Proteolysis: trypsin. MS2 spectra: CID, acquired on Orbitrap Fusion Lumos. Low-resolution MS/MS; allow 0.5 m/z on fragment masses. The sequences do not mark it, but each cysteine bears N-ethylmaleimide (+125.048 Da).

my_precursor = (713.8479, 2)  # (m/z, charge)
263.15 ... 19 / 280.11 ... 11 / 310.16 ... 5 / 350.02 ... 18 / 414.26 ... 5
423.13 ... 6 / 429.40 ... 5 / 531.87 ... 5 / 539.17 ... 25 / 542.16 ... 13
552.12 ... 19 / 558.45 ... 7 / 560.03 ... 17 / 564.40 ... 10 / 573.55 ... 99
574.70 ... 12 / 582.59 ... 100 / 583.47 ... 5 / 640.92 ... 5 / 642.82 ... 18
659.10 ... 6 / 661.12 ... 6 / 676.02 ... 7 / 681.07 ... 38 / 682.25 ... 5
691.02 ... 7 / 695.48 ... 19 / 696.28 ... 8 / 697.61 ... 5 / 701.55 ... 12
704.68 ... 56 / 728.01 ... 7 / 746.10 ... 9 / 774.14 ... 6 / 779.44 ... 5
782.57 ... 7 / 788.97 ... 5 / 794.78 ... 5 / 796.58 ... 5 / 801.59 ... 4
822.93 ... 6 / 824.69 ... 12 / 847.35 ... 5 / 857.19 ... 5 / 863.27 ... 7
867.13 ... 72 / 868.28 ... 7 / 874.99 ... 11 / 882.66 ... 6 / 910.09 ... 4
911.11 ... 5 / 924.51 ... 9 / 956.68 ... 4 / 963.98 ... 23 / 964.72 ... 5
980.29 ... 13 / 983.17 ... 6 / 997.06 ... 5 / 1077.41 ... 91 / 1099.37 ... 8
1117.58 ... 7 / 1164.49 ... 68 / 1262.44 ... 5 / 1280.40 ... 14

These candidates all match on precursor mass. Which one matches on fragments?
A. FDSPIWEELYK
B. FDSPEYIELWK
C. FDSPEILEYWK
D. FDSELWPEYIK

A, i.e. FDSPIWEELYK.

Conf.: 99%
Fragment ions:
- 582.59: y9++
- 1077.41: y8
- 867.13: y6
- 1164.49: y9
- 704.68: precursor-H2O++
- 681.07: y5
- 539.17: y8++
- 552.12: y4
- 263.15: b2
- 350.02: b3
- 560.03: b5
- 1280.40: b10
- 980.29: y7
- 542.16: b5-H2O
- 874.99: b7
- 746.10: b6
- 1099.37: b9-H2O
- 868.28: y6 isotope
- 423.13: y3
- 682.25: y5 isotope
- 310.16: y2
- 857.19: b7-H2O